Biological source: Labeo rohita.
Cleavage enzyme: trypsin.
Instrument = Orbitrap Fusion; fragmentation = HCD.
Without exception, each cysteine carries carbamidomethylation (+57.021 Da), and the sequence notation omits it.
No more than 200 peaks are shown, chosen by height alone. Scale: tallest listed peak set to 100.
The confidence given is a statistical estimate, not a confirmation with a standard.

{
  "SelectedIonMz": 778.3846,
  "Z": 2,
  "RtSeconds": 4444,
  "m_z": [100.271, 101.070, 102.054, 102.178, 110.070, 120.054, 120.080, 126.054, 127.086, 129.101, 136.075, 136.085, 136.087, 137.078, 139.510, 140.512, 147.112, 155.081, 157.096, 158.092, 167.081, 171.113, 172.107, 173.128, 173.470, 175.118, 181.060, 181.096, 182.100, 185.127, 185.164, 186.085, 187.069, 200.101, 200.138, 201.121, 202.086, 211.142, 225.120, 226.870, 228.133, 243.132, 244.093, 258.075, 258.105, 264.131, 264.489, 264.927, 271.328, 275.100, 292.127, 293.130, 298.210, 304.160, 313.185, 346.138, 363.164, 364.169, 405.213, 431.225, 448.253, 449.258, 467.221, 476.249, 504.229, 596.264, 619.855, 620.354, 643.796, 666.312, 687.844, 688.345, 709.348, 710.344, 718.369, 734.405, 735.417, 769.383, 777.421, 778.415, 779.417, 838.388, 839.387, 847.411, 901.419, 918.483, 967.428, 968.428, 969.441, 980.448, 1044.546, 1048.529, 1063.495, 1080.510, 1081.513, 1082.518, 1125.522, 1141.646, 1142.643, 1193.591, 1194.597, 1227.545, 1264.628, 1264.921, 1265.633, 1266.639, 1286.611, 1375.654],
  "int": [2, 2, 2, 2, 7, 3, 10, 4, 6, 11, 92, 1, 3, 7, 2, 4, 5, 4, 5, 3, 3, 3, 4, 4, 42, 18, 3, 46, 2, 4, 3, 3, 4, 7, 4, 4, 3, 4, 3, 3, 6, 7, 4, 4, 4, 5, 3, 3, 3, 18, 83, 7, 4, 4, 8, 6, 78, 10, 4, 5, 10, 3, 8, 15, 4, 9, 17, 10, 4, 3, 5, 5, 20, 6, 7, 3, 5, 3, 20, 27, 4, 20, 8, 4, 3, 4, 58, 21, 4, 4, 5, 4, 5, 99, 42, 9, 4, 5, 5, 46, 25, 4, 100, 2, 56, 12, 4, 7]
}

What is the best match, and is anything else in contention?
YQAIIEELEYER
Estimated confidence: 99%

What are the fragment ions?
y1 (175.12) | y2 (304.16) | y3 (467.22) | y4 (596.26) | y5 (709.35) | y6 (838.39) | y7 (967.43) | y8 (1080.51) | y9 (1193.59) | y10 (1264.63) | b2 (292.13) | b3 (363.16) | b4 (476.25) | b6 (718.37) | b7 (847.41) | y1-NH3 (158.09) | y8-NH3 (1063.50) | y11-NH3 (1375.65) | y11-H2O^2 (687.84) | b2-NH3 (275.10) | b3-NH3 (346.14) | a2 (264.13) | a4 (448.25) | prec-H2O^2 (769.38) | internal QA-CO (172.11) | internal AI (185.13) | internal QA (200.10) | internal IE-H2O (225.12) | internal IE (243.13) | internal AII (298.21) | internal QAI (313.19) | immonium Q (101.07) | immonium E (102.05) | immonium Y (136.08) | immonium Y M+1 (137.08) | b2 M+1 (293.13) | b3 M+1 (364.17) | a4 M+1 (449.26) | y11-H2O^2 M+1 (688.35) | y6 M+1 (839.39) | y7 M+1 (968.43) | y8 M+1 (1081.51) | y8 M+2 (1082.52) | y9 M+1 (1194.60) | y10 M+1 (1265.63) | y10 M+2 (1266.64)

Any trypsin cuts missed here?
Zero.

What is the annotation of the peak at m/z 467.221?
The signal at m/z 467.221 corresponds to y3, namely the last 3 residues (YER), charge 1+.

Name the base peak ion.
It is y10 at m/z 1264.628: the last 10 residues (AIIEELEYER), charge 1+.

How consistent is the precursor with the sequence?
Using the theoretical m/z of 778.3856, one obtains an error of -1.2 ppm.